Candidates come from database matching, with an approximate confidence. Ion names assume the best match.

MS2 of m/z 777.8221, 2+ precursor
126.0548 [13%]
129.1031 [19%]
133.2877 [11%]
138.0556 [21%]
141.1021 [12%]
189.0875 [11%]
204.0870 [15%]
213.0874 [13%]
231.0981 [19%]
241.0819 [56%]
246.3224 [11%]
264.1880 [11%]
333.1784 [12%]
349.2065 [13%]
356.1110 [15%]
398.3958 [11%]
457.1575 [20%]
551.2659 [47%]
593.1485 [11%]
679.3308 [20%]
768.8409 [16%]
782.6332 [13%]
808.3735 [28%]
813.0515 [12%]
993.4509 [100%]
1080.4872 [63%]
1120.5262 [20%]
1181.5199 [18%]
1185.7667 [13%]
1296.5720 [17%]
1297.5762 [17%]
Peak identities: 349.21: y3; 551.27: y5; 679.33: y6; 808.37: y7; 993.45: y9; 1080.49: y10; 1181.52: y11; 1296.57: y12; 129.10: y1-18; 241.08: b2-18; 356.11: b3-18; 457.16: b4-18; 231.10: a2; 189.09: internal TS; 1297.58: y12 M+1
Proposed sequence: EEDTSGQEQSDTTK (confidence 0.99)
Chemical formula: C59H95N17O32
Theoretical neutral mass: 1553.6329 Da
Mass error: -2.1 ppm
Protein: Rab-like protein 2A (Rabl2, E9Q9D5)
Species: Mus musculus
Neutral mass: 1553.630 Da

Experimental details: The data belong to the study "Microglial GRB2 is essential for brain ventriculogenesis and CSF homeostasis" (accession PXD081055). Sample from Mus musculus. The sample: material: whole brain; genotype: microglia-specific Grb2 knockout (Cx3cr1-Cre Grb2 fl/fl); health: hydrocephalus. Peptides were produced with trypsin as the protease. Acquisition details: instrument Q Exactive Plus, fragmentation HCD.